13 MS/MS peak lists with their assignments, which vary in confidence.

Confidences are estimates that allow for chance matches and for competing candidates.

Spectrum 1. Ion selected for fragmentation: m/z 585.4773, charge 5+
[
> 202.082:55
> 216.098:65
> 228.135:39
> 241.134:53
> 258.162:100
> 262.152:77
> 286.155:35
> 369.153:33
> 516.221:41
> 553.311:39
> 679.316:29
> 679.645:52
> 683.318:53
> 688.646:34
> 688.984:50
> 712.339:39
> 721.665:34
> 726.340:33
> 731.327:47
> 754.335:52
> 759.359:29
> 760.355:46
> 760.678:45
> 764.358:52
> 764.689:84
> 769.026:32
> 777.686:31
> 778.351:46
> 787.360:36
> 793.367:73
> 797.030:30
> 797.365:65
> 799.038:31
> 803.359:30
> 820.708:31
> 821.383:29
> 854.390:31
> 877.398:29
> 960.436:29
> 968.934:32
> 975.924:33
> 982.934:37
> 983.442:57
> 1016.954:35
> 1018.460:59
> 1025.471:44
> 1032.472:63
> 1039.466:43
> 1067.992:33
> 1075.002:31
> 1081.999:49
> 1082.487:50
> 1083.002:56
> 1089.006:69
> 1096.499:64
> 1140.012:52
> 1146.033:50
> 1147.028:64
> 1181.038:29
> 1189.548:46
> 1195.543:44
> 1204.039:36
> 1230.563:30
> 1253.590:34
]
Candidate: no peptide assigned

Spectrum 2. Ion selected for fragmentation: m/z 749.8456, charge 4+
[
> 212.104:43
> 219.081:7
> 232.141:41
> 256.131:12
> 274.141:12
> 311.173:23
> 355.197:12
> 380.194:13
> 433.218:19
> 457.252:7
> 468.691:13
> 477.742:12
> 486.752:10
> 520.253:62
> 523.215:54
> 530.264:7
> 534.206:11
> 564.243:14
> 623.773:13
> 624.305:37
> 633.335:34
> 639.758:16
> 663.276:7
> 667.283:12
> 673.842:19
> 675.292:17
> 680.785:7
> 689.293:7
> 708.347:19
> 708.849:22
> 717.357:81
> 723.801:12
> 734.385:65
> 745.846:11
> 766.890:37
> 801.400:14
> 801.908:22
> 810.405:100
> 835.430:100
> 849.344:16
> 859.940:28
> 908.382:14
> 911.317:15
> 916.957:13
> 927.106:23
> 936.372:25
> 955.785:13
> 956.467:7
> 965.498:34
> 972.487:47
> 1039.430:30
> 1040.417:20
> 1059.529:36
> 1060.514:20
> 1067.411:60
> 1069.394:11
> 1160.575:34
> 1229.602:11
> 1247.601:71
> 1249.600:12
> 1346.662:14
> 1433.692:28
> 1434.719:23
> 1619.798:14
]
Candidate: no peptide assigned

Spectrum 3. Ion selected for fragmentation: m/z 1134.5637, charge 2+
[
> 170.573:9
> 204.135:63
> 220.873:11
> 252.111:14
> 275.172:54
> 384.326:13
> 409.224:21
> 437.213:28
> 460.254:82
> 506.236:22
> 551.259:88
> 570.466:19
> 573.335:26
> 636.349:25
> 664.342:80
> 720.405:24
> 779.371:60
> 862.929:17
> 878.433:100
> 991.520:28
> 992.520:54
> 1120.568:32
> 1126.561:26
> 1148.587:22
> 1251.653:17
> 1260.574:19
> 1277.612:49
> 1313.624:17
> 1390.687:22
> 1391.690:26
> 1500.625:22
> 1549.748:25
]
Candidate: unidentified

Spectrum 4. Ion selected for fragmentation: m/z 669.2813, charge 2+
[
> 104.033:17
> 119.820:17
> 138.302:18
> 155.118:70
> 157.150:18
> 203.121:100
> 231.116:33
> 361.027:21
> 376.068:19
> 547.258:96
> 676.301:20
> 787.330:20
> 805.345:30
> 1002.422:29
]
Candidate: none found

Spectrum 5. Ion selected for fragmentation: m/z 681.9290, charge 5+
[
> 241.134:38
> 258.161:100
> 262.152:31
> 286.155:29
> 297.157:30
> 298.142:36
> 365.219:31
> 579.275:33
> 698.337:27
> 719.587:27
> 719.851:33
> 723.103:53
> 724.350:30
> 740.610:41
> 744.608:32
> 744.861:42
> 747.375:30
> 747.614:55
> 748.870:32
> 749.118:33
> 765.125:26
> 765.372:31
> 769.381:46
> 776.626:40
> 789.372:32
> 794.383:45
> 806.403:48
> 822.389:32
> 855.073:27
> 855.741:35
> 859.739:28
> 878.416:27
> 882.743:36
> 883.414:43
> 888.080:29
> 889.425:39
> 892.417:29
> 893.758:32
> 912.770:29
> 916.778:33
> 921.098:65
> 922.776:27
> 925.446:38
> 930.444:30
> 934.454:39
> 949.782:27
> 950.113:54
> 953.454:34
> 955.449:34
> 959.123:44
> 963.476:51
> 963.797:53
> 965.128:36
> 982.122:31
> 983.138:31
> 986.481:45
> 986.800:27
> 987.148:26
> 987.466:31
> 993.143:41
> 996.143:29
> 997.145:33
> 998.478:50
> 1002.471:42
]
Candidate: none found

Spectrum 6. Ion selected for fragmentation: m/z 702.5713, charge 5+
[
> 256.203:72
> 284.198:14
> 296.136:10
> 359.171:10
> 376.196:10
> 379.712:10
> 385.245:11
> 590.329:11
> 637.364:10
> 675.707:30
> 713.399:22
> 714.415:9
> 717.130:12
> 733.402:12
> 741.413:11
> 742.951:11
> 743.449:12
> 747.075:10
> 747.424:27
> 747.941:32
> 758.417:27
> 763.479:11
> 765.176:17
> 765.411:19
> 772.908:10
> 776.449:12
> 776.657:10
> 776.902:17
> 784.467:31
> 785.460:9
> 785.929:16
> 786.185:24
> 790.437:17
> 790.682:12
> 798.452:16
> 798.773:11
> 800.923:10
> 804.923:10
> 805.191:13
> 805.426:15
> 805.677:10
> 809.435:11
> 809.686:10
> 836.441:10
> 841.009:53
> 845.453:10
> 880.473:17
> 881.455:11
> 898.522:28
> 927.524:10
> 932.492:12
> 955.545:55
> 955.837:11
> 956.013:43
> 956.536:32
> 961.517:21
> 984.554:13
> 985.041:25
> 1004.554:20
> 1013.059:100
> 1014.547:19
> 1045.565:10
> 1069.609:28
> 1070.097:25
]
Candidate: no peptide assigned

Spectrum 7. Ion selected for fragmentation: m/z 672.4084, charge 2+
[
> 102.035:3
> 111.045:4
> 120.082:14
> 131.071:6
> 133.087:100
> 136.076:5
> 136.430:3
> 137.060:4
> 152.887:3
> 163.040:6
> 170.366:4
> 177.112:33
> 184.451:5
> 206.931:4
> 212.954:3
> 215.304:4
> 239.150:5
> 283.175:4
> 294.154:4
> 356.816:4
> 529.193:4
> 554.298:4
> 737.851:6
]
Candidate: no peptide assigned

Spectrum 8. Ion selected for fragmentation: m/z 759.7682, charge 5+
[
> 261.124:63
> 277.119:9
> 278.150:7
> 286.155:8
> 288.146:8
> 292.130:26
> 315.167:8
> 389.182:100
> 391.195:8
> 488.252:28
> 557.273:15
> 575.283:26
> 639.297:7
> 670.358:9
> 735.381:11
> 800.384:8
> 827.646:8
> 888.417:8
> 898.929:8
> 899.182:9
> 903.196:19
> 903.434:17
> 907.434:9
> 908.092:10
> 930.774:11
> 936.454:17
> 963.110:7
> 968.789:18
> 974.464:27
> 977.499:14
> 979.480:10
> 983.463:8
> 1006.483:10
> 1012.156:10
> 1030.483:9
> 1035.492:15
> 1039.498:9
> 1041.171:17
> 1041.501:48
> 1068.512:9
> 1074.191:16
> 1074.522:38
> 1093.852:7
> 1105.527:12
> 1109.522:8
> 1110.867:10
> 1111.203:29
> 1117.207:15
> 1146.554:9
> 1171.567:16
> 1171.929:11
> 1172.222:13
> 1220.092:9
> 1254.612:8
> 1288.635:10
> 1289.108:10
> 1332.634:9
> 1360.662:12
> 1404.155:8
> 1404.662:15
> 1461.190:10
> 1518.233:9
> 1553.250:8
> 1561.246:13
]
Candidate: no confident match

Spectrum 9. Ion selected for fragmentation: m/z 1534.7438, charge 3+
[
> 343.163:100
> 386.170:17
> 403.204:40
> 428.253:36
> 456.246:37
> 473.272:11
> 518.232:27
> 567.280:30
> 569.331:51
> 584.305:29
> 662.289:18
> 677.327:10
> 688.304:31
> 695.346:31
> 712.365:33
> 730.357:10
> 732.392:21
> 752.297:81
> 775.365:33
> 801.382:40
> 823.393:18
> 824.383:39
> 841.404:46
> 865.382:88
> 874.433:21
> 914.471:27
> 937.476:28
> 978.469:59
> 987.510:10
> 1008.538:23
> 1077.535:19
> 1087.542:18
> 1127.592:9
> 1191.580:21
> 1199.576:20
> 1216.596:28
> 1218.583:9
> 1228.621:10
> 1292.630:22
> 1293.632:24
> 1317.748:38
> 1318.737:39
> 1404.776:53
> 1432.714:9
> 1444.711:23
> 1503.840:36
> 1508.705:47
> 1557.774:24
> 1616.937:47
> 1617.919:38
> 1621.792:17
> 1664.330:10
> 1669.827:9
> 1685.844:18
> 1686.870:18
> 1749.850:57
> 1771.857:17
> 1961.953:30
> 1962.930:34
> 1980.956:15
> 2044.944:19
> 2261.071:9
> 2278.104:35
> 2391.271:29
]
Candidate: no peptide assigned

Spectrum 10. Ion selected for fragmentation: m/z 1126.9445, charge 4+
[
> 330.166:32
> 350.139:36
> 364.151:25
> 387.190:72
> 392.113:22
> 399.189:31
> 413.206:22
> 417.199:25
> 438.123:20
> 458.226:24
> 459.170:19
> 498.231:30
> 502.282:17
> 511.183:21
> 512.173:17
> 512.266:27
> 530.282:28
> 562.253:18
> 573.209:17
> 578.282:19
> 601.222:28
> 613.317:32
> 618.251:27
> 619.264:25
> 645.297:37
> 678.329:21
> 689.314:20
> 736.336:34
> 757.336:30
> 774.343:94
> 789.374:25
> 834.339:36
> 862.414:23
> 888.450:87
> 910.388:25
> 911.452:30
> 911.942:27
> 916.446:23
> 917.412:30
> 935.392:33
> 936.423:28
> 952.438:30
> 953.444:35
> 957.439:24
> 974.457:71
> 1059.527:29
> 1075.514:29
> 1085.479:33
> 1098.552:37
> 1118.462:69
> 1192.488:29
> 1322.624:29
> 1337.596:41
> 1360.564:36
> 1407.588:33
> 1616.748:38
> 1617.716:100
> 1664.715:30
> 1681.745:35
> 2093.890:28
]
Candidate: unidentified

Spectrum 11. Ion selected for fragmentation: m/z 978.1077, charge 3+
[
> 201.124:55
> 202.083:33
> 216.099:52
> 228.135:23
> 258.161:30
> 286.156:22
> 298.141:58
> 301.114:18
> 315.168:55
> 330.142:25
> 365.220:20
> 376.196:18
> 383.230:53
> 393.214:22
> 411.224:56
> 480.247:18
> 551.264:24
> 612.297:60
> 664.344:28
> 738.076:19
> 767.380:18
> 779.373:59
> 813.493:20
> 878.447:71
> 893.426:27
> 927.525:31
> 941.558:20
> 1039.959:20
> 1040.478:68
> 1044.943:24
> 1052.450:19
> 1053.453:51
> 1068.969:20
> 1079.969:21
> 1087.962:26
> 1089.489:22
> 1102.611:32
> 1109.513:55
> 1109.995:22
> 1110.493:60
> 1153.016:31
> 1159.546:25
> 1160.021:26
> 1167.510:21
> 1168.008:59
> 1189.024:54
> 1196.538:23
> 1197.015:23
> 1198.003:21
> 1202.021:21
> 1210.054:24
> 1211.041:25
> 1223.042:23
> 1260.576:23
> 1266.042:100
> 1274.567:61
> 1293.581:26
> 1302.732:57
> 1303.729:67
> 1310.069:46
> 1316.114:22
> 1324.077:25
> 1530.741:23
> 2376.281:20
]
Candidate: none found

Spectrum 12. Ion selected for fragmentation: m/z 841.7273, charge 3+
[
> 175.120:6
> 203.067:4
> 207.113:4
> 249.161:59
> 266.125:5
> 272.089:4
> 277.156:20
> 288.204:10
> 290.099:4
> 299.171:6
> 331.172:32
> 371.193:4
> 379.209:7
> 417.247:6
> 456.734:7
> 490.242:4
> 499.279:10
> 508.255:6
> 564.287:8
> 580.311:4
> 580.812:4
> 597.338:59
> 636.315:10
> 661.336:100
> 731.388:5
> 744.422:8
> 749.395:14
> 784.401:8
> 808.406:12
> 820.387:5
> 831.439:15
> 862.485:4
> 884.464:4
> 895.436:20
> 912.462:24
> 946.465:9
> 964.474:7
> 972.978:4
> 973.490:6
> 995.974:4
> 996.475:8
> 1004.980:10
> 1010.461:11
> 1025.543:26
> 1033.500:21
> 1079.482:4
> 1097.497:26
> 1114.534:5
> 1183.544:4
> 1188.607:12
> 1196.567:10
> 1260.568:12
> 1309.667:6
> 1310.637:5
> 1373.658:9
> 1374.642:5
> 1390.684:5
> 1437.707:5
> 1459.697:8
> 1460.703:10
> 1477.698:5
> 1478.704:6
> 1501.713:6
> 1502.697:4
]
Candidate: unknown

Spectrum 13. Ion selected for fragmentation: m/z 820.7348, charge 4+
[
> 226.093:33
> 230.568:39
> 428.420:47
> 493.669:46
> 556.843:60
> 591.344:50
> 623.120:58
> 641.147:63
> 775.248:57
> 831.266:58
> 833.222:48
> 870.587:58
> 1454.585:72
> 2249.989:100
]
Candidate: unknown

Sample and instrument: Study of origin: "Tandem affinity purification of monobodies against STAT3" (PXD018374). Derived from Homo sapiens. Acquired on Q Exactive.